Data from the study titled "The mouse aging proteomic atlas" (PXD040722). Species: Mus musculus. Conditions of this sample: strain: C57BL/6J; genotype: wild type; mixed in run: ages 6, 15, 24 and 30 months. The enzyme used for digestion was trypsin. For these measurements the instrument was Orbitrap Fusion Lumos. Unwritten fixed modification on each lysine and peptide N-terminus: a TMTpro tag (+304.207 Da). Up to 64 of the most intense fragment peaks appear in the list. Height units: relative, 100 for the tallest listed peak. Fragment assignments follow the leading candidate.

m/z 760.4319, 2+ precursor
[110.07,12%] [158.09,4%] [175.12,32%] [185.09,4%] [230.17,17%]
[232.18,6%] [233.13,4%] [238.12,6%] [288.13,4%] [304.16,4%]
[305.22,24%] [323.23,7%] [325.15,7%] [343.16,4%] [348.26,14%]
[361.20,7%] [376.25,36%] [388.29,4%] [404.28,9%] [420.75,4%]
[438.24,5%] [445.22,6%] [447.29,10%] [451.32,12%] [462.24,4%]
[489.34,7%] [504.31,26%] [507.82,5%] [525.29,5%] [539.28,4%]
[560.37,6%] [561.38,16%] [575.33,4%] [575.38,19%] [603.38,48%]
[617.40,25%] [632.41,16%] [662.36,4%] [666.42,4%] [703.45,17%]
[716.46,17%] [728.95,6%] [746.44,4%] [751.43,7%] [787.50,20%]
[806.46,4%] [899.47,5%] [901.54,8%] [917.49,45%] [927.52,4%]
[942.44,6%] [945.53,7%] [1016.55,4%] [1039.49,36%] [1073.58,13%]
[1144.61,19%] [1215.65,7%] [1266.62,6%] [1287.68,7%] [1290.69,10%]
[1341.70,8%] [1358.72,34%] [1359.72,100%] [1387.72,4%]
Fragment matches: 158.09: y1-NH3; 175.12: y1; 305.22: cleaved tag; 343.16: PSAS internal; 348.26: a1; 361.20: y2; 376.25: b1; 445.22: y3-NH3; 447.29: b2; 462.24: y3; 504.31: b3; 575.33: y4; 575.38: a4; 603.38: b4; 662.36: y5; 751.43: precursor-H2O 2+; 899.47: y8-H2O; 917.49: y8; 927.52: b8-H2O; 945.53: b8; 1016.55: y9; 1073.58: y10; 1144.61: y11
Possible identities:
  AAGVPSASITWR (prob. 99%)
Modifications: only the fixed ones | Calculated monoisotopic mass: 1518.8479 Da | Cleavages seen: 9 of 11 | From protein: Basement membrane-specific heparan sulfate proteoglycan core protein (Hspg2, Q05793) | Protein positions: 1978-1989 | Observed mass: 1518.849 Da | Order not fixed by the main ion series: P5-A7